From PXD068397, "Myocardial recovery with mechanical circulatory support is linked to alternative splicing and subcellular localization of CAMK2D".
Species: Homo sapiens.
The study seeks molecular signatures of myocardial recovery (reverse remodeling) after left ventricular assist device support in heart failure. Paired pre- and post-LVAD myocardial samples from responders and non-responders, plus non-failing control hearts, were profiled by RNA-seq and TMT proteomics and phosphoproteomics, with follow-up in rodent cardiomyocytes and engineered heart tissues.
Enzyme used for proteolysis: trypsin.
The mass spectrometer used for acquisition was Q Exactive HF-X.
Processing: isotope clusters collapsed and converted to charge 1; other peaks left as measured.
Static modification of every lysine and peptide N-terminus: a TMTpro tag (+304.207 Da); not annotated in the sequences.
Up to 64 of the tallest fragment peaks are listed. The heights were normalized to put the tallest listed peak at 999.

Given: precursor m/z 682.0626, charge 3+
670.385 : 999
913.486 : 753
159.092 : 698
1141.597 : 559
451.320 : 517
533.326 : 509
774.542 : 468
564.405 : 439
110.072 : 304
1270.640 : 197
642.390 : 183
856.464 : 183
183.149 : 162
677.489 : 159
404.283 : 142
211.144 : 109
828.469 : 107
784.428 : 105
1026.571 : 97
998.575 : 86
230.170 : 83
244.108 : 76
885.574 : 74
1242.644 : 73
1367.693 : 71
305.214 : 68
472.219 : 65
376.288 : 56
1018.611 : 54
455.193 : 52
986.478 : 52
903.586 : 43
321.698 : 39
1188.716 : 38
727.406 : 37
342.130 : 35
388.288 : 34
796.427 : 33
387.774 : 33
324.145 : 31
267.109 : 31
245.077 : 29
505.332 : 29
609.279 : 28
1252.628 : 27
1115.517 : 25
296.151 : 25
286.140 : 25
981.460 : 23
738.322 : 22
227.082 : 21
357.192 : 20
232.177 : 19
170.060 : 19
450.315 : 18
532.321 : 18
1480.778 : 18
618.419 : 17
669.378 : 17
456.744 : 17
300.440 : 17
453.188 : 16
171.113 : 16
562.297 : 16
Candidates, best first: {"VEHWGLDEPLLK": "confident, 99%"}
Modified residues: only the fixed ones | Calculated mass: 2043.1650 Da | Mass error: +0.5 ppm | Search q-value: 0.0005 | Neutral mass: 2043.166 Da
Marked peaks:
670.385 : 999 (b3)
913.486 : 753 (b5)
159.092 : 698 (immonium W)
1141.597 : 559 (b7)
451.320 : 517 (y1)
533.326 : 509 (b2)
774.542 : 468 (y4)
564.405 : 439 (y2)
110.072 : 304 (immonium H)
1270.640 : 197 (b8)
642.390 : 183 (a3)
856.464 : 183 (b4)
183.149 : 162 (int PL-28)
677.489 : 159 (y3)
404.283 : 142 (b1)
211.144 : 109 (int PL)
828.469 : 107 (a4)
784.428 : 105 (?)
1026.571 : 97 (b6)
998.575 : 86 (a6)
230.170 : 83 (?)
244.108 : 76 (int WG)
885.574 : 74 (y5-18)
1242.644 : 73 (a8)
1367.693 : 71 (b9)
305.214 : 68 (cleaved tag)
472.219 : 65 (int WGLD)
376.288 : 56 (a1)
1018.611 : 54 (y6)
455.193 : 52 (?)
986.478 : 52 (?)
903.586 : 43 (y5)
321.698 : 39 (?)
1188.716 : 38 (y8)
727.406 : 37 (?)
342.130 : 35 (int DEP)
388.288 : 34 (?)
796.427 : 33 (?)
387.774 : 33 (y4^2)
324.145 : 31 (int HW)
267.109 : 31 (int EH)
245.077 : 29 (int DE)
505.332 : 29 (a2)
609.279 : 28 (?)
1252.628 : 27 (b8-18)
1115.517 : 25 (?)
296.151 : 25 (int HW-28)
286.140 : 25 (int GLD)
981.460 : 23 (?)
738.322 : 22 (?)
227.082 : 21 (?)
357.192 : 20 (int WGL)
232.177 : 19 (?)
170.060 : 19 (?)
450.315 : 18 (?)
532.321 : 18 (?)
1480.778 : 18 (b10)
618.419 : 17 (?)
669.378 : 17 (?)
456.744 : 17 (?)
300.440 : 17 (?)
453.188 : 16 (int EHW)
171.113 : 16 (int GL)
562.297 : 16 (b7-18^2)